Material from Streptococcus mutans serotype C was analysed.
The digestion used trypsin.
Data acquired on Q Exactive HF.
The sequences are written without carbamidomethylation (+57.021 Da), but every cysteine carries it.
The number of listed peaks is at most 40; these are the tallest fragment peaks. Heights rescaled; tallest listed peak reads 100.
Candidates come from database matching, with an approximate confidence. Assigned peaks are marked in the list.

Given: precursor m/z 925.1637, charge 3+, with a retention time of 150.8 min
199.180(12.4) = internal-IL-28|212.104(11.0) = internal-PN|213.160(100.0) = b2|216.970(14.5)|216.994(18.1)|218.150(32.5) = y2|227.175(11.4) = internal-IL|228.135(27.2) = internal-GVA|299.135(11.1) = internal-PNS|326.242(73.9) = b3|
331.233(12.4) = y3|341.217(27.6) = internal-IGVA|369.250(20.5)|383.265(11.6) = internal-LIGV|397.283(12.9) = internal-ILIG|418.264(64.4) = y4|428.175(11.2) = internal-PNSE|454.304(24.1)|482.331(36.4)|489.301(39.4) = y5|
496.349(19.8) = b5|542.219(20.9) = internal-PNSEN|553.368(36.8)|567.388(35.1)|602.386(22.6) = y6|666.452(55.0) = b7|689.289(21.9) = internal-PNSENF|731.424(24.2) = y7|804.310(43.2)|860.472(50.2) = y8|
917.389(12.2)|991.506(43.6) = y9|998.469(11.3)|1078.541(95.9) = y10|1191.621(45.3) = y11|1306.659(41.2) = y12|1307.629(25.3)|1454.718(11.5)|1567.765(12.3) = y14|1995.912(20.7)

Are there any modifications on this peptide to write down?
No modifications to list.

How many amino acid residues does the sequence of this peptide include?
26 residues in total.

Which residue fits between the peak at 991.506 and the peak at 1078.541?
A gap of 87.035 fits serine (S), residue mass 87.032.

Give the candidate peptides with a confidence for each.
VILIGVALPNSENFDLSMEELASLAK [0.98]

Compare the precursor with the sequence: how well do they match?
From the calculated m/z, 925.1613, an error of +2.6 ppm follows.